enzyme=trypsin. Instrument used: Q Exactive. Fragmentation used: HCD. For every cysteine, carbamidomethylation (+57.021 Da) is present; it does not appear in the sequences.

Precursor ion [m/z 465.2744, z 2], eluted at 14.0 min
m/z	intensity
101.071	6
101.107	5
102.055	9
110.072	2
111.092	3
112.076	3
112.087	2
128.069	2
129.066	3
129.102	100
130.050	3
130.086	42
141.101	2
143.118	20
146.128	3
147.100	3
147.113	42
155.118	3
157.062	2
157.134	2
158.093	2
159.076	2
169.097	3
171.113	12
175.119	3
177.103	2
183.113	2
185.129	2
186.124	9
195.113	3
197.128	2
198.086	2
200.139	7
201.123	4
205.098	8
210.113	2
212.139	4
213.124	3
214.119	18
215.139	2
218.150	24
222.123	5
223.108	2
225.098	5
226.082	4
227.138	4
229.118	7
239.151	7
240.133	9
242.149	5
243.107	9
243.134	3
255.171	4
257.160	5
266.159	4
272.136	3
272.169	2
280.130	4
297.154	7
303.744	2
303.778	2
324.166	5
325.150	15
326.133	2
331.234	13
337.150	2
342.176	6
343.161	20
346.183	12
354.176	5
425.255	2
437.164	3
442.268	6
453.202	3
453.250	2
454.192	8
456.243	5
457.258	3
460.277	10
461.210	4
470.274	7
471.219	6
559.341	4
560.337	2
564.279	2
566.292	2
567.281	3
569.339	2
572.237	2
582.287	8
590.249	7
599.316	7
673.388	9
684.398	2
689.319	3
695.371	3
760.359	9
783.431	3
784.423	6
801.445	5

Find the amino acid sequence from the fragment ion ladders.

Precursor: m/z 465.2744; charge: 2+; neutral mass: 928.534 Da.

y ladder (C-terminus first), start = water + proton (19.018):
y1 147.113: +128.095 = K
y2 218.150: +71.037 = A
y3 331.234: +113.084 = L/I
y4 460.277: +129.043 = E
y5 559.341: +99.064 = V
y6 673.388: +114.047 = N
y7 801.445: +128.057 = Q
Subtract the last y ion from the whole peptide (MH+): 128.10 = K

b series, N-terminal residue first, counted from a proton (1.007):
b2 257.160: +256.153 = possibly K + Q (order not shown)
b4 470.274: +213.114 = possibly G + R, or N + V (order not shown)
b5 599.316: +129.042 = E
b7 783.431: +184.115 = possibly A + L/I (order not shown)
From the last b ion to the whole peptide (MH+ - H2O): 128.10 = K

Record: peptide KQNVELAK, matched; mass 928.534 Da, calculated. Telling L from I takes more than these masses.

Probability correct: 0.99
Matched peaks: 147.113 y1; 218.150 y2; 331.234 y3; 460.277 y4; 559.341 y5; 673.388 y6; 801.445 y7; 257.160 b2; 470.274 b4; 599.316 b5; 783.431 b7; 129.102 y1-18; 130.086 y1-17; 200.139 y2-18; 201.123 y2-17; 442.268 y4-18; 784.423 y7-17; 239.151 b2-18; 240.133 b2-17; 354.176 b3-17; 453.250 b4-17; 582.287 b5-17; 695.371 b6-17; 101.107 a1; 325.150 int. NVE-18; 342.176 int. QNV; 343.161 int. NVE; 456.243 int. NVEL; 471.219 int. QNVE; 101.071 immonium Q; 102.055 immonium E